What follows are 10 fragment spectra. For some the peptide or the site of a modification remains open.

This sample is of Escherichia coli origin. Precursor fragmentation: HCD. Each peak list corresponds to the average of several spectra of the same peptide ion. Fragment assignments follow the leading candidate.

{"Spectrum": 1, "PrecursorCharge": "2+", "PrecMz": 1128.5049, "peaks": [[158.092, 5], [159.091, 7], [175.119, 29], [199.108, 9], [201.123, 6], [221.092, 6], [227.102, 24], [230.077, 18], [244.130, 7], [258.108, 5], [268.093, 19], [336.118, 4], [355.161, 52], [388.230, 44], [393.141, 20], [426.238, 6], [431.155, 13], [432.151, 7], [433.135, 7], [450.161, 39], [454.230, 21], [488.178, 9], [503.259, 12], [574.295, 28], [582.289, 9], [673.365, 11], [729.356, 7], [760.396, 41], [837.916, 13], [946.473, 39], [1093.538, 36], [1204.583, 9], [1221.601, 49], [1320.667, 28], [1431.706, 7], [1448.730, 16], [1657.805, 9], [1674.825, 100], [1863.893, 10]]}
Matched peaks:
y1: 175.119
y3: 388.230
y4: 503.259
y5: 574.295
y6: 673.365
y7: 760.396
y8: 946.473
y9: 1093.538
y10: 1221.601
y11: 1320.667
y12: 1448.730
y14: 1674.825
y14²⁺: 837.916
y1-NH3: 158.092
y10-NH3: 1204.583
y12-NH3: 1431.706
y14-NH3: 1657.805
b4-H2O: 433.135
internal PE-CO: 199.108
internal YG: 221.092
internal PE: 227.102
internal DN: 230.077
internal EQ: 258.108
internal DYG: 336.118
internal PEQ: 355.161
internal PEQV: 454.230
internal PEQVQ: 582.289
internal PEQVQF: 729.356
imm(W): 159.091
Plausible peptides:
#1 N(deam)DYGMPEQVQFWSVADNVR (prob. 99%)

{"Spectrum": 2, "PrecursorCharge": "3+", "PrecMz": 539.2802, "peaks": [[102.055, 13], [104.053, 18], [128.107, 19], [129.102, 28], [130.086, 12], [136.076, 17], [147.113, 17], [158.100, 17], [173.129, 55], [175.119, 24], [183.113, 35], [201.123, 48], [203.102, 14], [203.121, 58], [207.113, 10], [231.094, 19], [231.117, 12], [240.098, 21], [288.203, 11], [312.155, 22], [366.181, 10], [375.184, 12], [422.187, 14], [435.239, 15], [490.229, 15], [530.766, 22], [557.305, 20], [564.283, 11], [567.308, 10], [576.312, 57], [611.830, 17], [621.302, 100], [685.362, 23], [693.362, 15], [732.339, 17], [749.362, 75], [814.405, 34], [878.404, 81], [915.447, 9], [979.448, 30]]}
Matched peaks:
y1: 147.113
y10²⁺: 576.312
y11²⁺: 611.830
y12²⁺: 693.362
b2: 231.117
y1-H2O: 129.102
y1-NH3: 130.086
y10-H2O²⁺: 567.308
a2: 203.121
a3: 366.181
imm(E): 102.055
imm(M): 104.053
imm(Y): 136.076
Plausible peptides:
#1 MVYAPTQEHGKQVK (prob. 90%)

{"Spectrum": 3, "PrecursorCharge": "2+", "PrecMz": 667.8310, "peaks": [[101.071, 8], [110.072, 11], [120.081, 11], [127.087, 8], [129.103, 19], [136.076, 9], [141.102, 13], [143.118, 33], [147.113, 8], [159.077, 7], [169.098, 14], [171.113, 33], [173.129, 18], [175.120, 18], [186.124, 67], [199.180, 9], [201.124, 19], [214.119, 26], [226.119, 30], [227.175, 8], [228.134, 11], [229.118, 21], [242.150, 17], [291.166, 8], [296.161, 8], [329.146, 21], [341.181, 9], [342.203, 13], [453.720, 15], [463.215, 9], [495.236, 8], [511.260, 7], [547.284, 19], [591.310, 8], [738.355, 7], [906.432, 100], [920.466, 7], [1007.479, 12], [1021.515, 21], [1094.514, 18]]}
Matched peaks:
y1: 147.113
y3: 291.166
y5: 463.215
y6: 591.310
y6²⁺: 296.161
y9: 920.466
y10: 1021.515
y10²⁺: 511.260
y1-H2O: 129.103
imm(Q): 101.071
Plausible peptides:
#1 NAQTTEVKGDGSK (prob. 90%)

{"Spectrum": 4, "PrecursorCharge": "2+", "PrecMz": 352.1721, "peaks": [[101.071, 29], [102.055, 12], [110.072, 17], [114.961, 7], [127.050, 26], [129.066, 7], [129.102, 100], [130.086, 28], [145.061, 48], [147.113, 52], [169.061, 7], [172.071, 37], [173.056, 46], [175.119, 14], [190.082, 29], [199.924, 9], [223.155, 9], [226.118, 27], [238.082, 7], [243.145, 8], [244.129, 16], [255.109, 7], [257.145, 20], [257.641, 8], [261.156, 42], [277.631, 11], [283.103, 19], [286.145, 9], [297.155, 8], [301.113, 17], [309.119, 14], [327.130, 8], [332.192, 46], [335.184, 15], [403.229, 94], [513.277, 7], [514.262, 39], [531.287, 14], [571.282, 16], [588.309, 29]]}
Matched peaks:
y1: 147.113
y2: 261.156
y3: 332.192
y4: 403.229
y5: 531.287
y6: 588.309
b2: 173.056
b3: 301.113
y1-H2O: 129.102
y1-NH3: 130.086
y2-H2O: 243.145
y2-NH3: 244.129
y5-NH3: 514.262
y6-NH3: 571.282
y6-NH3²⁺: 286.145
b3-H2O: 283.103
a2: 145.061
imm(Q): 101.071
Plausible peptides:
#1 N(deam)GQAANK (prob. 99%)

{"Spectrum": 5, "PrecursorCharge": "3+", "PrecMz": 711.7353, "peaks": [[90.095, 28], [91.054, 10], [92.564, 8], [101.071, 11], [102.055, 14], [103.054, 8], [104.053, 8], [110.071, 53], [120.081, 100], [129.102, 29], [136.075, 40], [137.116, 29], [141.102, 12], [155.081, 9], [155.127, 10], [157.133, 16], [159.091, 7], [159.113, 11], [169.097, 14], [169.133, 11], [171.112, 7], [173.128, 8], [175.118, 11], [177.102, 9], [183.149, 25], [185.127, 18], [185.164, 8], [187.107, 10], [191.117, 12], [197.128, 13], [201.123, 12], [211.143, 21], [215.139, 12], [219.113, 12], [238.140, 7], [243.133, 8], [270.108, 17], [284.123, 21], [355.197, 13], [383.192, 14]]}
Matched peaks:
b2: 169.097
b3: 284.123
b4: 383.192
y1-H2O: 129.102
a2: 141.102
a4: 355.197
imm(Q): 101.071
Plausible peptides:
#1 PADVVPGDILLLDDGRVQLK (prob. 60%)

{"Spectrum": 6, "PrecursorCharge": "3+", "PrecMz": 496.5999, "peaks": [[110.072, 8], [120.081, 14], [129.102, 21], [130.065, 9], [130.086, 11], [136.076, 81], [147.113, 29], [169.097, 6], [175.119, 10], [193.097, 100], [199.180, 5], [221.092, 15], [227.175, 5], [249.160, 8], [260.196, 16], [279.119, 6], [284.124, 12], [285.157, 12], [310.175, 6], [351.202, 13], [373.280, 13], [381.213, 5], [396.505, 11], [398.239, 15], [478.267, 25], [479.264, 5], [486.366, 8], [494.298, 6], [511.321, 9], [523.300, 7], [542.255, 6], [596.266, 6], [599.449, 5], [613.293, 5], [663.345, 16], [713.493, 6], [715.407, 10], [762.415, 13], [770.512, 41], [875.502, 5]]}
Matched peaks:
y1: 147.113
y2: 310.175
y3: 381.213
y4: 478.267
y6: 663.345
y7: 762.415
y8: 875.502
b6: 542.255
b7: 613.293
y1-H2O: 129.102
y1-NH3: 130.086
b7-NH3: 596.266
internal VGQ: 285.157
internal IVGQ: 398.239
imm(Y): 136.076
y4+i: 479.264
Plausible peptides:
#1 N(deam)GALNAAIVGQPAYK (prob. 75%)
#2 NGALN(deam)AAIVGQPAYK (prob. 20%)

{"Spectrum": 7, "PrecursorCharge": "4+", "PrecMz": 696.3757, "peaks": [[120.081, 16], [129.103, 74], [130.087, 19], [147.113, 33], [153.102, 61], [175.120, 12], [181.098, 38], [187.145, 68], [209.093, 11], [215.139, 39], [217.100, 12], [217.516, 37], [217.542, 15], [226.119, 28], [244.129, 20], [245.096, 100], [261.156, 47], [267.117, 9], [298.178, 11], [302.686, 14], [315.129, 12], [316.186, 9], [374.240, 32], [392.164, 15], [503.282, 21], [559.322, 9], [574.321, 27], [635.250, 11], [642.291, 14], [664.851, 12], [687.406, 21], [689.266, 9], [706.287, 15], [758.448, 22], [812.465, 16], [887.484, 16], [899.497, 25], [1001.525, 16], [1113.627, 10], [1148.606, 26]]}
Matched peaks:
y1: 147.113
y2: 261.156
y3: 374.240
y4: 503.282
y5: 574.321
y6: 687.406
y7: 758.448
y8: 887.484
y9: 1001.525
y10: 1148.606
y1-H2O: 129.103
y1-NH3: 130.087
y2-NH3: 244.129
b2-NH3: 226.119
internal TVP: 298.178
internal NEA: 315.129
internal PM(ox)F: 392.164
internal PM(ox)FNE: 635.250
internal PM(ox)FNEA: 706.287
imm(F): 120.081
Plausible peptides:
#1 NKVHIIN(deam)LEKTVPM(ox)FNEALAELNK (prob. 60%)
#2 N(deam)KVHIINLEKTVPM(ox)FNEALAELNK (prob. 25%)

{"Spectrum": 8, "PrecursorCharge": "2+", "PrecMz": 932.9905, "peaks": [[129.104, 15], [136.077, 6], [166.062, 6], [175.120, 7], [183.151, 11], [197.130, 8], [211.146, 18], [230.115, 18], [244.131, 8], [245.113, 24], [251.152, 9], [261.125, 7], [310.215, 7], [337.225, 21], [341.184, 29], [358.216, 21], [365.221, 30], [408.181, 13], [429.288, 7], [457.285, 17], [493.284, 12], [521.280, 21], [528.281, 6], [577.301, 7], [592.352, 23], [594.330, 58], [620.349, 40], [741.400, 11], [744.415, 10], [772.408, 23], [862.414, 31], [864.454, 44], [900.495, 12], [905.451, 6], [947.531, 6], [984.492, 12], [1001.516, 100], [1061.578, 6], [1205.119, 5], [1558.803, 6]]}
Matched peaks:
y8: 947.531
y9: 1061.578
y1-H2O: 129.104
Plausible peptides:
#1 NFNLAMINPIFTRGEK (prob. 60%)

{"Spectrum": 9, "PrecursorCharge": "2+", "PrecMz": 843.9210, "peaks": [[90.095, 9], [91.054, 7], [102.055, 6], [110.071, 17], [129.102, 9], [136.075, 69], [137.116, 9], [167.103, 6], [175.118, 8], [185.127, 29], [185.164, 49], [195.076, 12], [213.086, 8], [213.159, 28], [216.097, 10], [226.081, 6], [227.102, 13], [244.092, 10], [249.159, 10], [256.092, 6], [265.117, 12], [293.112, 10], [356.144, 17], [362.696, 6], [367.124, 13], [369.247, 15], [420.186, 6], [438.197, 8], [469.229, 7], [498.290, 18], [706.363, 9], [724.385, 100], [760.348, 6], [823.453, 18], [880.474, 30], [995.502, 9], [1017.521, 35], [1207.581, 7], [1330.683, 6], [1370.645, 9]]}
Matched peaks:
y1: 175.118
b4-NH3: 438.197
imm(E): 102.055
imm(H): 110.071
Plausible peptides:
#1 N(deam)ELPGGEVHAAWHLR (prob. 60%)

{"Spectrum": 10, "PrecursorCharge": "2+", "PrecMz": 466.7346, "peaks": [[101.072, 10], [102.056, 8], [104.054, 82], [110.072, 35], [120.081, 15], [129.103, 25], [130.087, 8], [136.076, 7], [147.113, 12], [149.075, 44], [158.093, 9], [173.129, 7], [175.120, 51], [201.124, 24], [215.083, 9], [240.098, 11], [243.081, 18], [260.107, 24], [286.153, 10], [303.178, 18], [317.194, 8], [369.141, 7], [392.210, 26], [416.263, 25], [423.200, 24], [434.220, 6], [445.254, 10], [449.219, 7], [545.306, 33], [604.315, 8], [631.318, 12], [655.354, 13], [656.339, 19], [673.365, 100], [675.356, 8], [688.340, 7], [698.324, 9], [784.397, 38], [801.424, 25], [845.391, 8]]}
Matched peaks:
y1: 175.120
y2: 303.178
y3: 416.263
y4: 545.306
y5: 673.365
y6: 801.424
b2: 260.107
y1-NH3: 158.093
y2-NH3: 286.153
y5-H2O: 655.354
y5-NH3: 656.339
y6-NH3: 784.397
y6-H2O²⁺: 392.210
b2-NH3: 243.081
imm(Q): 101.072
imm(E): 102.056
imm(M): 104.054
Plausible peptides:
#1 MQQELQR (prob. 99%)